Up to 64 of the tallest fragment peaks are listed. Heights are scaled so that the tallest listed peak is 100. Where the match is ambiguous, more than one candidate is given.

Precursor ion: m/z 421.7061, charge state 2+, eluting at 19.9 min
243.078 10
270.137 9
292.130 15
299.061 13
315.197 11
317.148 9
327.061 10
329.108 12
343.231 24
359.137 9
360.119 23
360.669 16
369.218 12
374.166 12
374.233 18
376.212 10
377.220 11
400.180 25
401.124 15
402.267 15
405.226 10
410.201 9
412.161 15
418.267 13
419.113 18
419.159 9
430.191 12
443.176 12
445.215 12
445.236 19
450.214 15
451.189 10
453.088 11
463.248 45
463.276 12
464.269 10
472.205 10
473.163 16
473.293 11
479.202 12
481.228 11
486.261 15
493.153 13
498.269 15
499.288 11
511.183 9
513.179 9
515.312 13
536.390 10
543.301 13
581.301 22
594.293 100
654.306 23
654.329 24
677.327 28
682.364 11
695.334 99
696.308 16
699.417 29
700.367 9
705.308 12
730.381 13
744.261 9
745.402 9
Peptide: FTMSASAK
Match confidence: 0.99
Modifications: none
Molecular formula: C36H59N9O12S
Theoretical neutral mass: 841.4004 Da
Precursor error: -3.3 ppm
Bond coverage: 5 of 7
Protein: TonB-dependent receptor (CCNA_00451, A0A0H3C3S0)
Position in protein: 191-198
Fragment annotation: y4 (376.21), y5 (463.25), y6 (594.29), y7 (695.33), b7 (696.31), y5-H2O (445.24), y7-H2O (677.33)

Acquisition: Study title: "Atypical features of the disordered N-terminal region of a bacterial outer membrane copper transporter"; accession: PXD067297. The sample is from Caulobacter vibrioides NA1000. Experimental condition: strain: NA1000; medium: PYE. The proteins underwent trypsin digestion. MS/MS acquired on timsTOF Pro.